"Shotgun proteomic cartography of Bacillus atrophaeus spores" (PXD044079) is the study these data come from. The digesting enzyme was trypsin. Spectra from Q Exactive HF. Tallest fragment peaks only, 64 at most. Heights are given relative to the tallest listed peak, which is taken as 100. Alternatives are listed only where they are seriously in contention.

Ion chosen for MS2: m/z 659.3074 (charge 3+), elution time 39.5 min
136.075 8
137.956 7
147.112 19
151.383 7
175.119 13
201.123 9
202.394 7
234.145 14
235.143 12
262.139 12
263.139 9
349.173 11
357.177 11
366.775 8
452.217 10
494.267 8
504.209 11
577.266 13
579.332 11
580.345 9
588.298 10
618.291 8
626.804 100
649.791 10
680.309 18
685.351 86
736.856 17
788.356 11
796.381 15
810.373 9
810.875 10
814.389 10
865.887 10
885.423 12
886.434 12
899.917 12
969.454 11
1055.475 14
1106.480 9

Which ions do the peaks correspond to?
y1 147.112 | a2 201.123 | y2 234.145 | b3 357.177 | EPPQ internal 452.217 | b4 504.209 | y5 588.298 | y12++ 680.309 | y6 685.351 | y13++ 736.856 | y7-H2O 796.381 | y14++ 810.373 | y14++ iso1 810.875 | y7 814.389 | y15-NH3++ 865.887 | y8 885.423 | y8 iso1 886.434

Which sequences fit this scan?
LDQM[+15.9949]IGEC[+57.0215]KAEPPQESK, probability 99%